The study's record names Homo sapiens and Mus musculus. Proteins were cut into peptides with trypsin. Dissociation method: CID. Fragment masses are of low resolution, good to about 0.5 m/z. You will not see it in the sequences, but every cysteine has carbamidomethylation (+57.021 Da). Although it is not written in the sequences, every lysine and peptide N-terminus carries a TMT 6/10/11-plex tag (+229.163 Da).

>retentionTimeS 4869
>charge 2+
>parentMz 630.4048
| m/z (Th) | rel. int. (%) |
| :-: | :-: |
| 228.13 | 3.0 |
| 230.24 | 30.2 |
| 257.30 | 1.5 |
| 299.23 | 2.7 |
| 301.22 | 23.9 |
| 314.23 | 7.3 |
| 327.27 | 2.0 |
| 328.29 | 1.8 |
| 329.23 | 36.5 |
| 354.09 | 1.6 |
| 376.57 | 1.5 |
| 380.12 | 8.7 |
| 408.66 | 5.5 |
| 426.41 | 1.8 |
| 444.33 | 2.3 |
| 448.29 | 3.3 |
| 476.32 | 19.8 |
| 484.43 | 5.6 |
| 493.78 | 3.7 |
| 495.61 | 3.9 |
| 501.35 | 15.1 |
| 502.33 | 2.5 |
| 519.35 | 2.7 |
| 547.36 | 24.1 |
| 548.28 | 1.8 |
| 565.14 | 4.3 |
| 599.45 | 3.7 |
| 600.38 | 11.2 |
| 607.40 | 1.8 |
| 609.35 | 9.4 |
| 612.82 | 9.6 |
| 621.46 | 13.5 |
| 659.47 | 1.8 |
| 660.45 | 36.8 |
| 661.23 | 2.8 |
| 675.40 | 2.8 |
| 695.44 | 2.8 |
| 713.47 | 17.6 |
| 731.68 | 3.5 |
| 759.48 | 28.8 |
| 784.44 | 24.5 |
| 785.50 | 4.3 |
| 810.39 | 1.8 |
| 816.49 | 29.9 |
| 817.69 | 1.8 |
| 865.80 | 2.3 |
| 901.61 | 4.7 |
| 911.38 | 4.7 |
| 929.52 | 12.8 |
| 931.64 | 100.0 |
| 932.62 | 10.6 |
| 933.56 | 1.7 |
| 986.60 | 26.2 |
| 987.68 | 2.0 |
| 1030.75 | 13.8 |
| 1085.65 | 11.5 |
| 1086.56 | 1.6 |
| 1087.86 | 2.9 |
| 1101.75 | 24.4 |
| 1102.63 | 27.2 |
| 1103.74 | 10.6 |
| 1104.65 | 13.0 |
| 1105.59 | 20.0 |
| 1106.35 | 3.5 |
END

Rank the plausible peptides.
VFALVGLGVR
Confidence: 99%

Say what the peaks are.
m/z 301.22: a1+
m/z 314.23: y3-NH3+
m/z 329.23: b1+
m/z 444.33: y4+
m/z 448.29: a2+
m/z 476.32: b2+
m/z 501.35: y5+
m/z 502.33: y5+ isotope
m/z 519.35: a3+
m/z 547.36: b3+
m/z 548.28: b3+ isotope
m/z 600.38: y6+
m/z 621.46: precursor-H2O++
m/z 660.45: b4+
m/z 695.44: y7-H2O+
m/z 713.47: y7+
m/z 759.48: b5+
m/z 784.44: y8+
m/z 785.50: y8+ isotope
m/z 816.49: b6+
m/z 817.69: b6+ isotope
m/z 901.61: a7+
m/z 929.52: b7+
m/z 931.64: y9+
m/z 932.62: y9+ isotope
m/z 986.60: b8+
m/z 987.68: b8+ isotope
m/z 1085.65: b9+
m/z 1086.56: b9+ isotope

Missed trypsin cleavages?
None present.